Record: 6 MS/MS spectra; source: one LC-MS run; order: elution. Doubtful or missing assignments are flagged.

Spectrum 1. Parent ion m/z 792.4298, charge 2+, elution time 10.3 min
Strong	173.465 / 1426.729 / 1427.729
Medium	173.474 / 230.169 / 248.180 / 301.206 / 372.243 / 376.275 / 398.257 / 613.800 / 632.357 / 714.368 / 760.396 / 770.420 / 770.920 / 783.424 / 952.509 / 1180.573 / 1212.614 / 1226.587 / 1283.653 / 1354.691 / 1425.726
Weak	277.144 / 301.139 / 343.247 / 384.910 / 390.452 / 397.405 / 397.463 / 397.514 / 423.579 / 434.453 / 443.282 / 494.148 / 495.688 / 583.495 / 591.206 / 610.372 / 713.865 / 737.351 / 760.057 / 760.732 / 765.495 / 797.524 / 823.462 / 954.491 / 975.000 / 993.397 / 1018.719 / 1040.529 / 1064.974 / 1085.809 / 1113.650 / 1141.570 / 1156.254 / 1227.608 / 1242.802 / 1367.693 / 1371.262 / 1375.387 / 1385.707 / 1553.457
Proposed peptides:
#1 (+229.16)-AAATAAHEAYK(+229.16) with a sodium ion in place of a proton (+21.982 Da) (unlocalised)	0.90
Measured neutral mass: 1582.845 Da
Fragment matches:
230.169 tag ion
301.206 b1
372.243 b2
376.275 y1
443.282 b3
610.372 y3
783.424 precursor-H2O++
823.462 b7
1040.529 y7
1141.570 y8
1212.614 y9
1283.653 y10

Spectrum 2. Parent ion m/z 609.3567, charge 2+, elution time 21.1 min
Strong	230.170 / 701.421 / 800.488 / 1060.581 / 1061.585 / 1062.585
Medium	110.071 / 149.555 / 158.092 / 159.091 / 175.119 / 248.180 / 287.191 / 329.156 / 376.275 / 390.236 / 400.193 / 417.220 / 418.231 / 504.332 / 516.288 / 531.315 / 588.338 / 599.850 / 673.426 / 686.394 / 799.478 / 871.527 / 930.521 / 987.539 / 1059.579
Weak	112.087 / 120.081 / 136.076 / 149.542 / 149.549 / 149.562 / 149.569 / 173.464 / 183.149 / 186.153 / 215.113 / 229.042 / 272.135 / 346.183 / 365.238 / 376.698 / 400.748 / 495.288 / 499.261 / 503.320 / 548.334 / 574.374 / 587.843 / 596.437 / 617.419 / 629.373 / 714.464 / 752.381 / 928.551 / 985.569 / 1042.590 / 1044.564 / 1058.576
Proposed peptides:
#1 (+229.16)-GMIGIVAGGGR at M+1	0.99
Explained intensity: 50% | Measured neutral mass: 1216.699 Da (M+1 peak)
Fragment matches:
112.087 immonium R-NH3
158.092 y1-NH3
175.119 y1
215.113 y2-NH3
230.170 tag ion
272.135 y3-NH3
287.191 b1
329.156 y4-NH3
346.183 y4
390.236 a2
400.193 y5-NH3
417.220 y5
418.231 b2
499.261 y6-NH3
503.320 a3
516.288 y6
531.315 b3
588.338 b4
599.850 precursor-H2O++
629.373 y7
673.426 a5
686.394 y8
701.421 b5
799.478 y9
800.488 b6
871.527 b7
928.551 b8
930.521 y10
985.569 b9
1042.590 b10

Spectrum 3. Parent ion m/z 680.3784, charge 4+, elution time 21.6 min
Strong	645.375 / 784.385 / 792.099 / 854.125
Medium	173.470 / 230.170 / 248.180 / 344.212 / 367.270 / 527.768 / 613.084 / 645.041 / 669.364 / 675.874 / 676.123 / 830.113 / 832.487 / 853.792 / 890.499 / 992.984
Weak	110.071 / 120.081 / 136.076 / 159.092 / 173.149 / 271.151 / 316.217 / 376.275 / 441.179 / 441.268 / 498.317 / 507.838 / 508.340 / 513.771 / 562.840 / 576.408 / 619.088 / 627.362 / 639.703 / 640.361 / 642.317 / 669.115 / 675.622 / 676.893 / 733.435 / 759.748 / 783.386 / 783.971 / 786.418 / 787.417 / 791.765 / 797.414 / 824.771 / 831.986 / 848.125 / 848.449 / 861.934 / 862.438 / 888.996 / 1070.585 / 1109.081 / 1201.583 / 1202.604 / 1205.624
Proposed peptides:
#1 (+229.16)-NPPMDNRPTLVEEFDK(+229.16)K(+229.16) at M+1	0.99
Explained intensity: 66% | Measured neutral mass: 2717.484 Da (M+1 peak)
Fragment matches:
120.081 immonium F
230.170 tag ion
271.151 internal-NR
316.217 a1
344.212 b1
367.270 y2++
376.275 y1
441.179 internal-PPMD
441.268 b2
498.317 y4++
527.768 b7++
562.840 y5++
627.362 y6++
645.375 y12+++
669.364 b4
675.622 precursor-H2O++++
675.874 precursor-NH3++++
676.123 precursor-NH3++++ iso1
676.893 y7++
733.435 y8++
759.748 y15+++
784.385 b5
792.099 y16+++
797.414 b12++
832.487 y10++
861.934 b13++
862.438 b13++ iso1
992.984 b15++

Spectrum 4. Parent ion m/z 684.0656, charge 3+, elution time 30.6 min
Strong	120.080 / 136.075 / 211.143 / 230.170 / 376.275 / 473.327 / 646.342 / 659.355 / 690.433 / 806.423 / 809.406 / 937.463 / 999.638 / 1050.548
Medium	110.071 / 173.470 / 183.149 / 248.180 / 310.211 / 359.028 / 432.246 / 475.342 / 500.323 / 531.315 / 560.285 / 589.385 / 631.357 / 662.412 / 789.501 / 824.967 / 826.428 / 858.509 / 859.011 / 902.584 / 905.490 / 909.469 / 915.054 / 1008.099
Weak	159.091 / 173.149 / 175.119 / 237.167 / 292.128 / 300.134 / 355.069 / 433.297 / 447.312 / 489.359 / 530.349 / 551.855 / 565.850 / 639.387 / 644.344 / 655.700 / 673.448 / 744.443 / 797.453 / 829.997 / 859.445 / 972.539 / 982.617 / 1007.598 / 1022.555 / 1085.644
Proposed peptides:
#1 (+229.16)-MAVDYQIPLVTNVK(+229.16) at M+1	0.99
Explained intensity: 59% | Measured neutral mass: 2049.175 Da (M+1 peak)
Fragment matches:
136.075 immonium Y
183.149 internal-IP-CO
211.143 internal-IP
230.170 tag ion
292.128 internal-YQ
310.211 internal-PLV
376.275 y1
432.246 b2
475.342 y2
500.323 y7++
531.315 b3
589.385 y3
646.342 b4
690.433 y4
789.501 y5
809.406 b5
902.584 y6
909.469 a6
937.463 b6
982.617 y7-NH3
999.638 y7
1022.555 a7
1050.548 b7

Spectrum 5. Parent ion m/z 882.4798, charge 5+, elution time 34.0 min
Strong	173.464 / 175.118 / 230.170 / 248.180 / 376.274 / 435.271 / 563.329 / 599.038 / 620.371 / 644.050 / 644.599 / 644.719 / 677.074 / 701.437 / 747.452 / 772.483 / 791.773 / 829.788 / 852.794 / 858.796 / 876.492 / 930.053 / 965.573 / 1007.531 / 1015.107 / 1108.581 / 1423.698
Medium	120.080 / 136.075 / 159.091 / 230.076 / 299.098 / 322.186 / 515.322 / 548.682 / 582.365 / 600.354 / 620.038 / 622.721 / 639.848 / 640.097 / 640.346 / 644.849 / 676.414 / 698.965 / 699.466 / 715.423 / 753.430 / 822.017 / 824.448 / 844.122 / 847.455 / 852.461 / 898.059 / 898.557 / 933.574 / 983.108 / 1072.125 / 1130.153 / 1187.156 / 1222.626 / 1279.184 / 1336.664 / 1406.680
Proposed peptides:
#1 (+229.16)-K(+229.16)K(+229.16)PNQLM(+15.99)VTDAVNDDNSIIALSNNTMEALQLFR at M+1	0.95
Explained intensity: 60% | Measured neutral mass: 4407.363 Da (M+1 peak)
Fragment matches:
120.080 immonium F
175.118 y1
230.076 internal-ND
230.170 tag ion
322.186 y2
435.271 y3
515.322 b7+++
563.329 y4
620.371 b10+++
644.050 b11+++
676.414 y5
677.074 b12+++
698.965 b6++
699.466 b6++ iso1
747.452 y6
753.430 b14+++
772.483 b7++
791.773 b15+++
822.017 b8++
829.788 b16+++
858.796 b17+++
876.492 y7
930.053 b10++
965.573 b11++
1007.531 y8
1015.107 b12++
1072.125 b13++
1108.581 y9
1187.156 b15++
1222.626 y10
1279.184 b17-NH3++
1336.664 y11
1406.680 y12-NH3
1423.698 y12

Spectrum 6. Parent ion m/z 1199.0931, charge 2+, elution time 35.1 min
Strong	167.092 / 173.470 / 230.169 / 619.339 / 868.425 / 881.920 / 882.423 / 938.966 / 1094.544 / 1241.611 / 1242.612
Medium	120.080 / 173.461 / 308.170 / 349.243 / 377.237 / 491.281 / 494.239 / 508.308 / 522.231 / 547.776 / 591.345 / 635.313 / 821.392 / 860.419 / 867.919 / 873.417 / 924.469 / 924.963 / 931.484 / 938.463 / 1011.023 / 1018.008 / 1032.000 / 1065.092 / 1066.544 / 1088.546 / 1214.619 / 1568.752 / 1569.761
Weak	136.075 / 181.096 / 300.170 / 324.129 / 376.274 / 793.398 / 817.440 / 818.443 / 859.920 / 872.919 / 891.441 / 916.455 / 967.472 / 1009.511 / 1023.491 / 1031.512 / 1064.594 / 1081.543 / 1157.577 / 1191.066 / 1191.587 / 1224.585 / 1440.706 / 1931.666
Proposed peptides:
#1 (+229.16)-FNQPTNYFPTEH(+57.02)LWIFG	0.75
Measured neutral mass: 2396.172 Da
Fragment matches:
120.080 immonium F
136.075 immonium Y
230.169 tag ion
349.243 a1
377.237 b1
491.281 b2
522.231 internal-NYFP
591.345 a3
619.339 b3
635.313 internal-PTEH(+57.02)L
817.440 b5
818.443 b5 iso1
821.392 internal-PTEH(+57.02)LW
872.919 b12-H2O++
873.417 b12-H2O++ iso1
881.920 b12++
931.484 b6
938.463 b13++
1031.512 b14++
1066.544 a7
1094.544 b7
1224.585 b8-NH3
1241.611 b8
1242.612 b8 iso1
1568.752 b11

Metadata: The sample was sourced from Thermochaetoides thermophila. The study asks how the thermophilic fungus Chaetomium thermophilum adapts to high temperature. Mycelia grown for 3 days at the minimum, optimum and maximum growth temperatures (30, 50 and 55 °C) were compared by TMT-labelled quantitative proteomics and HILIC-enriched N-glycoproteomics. Experimental condition: strain: CGMCC 3.17990; material: mycelium; medium: CCM medium; time: 3 days growth; temperature: 30, 50 and 55 °C mixed in one TMT set; fraction: 18. The sample was digested using trypsin. Peptides were fragmented with HCD and the spectra were recorded on Q Exactive Plus.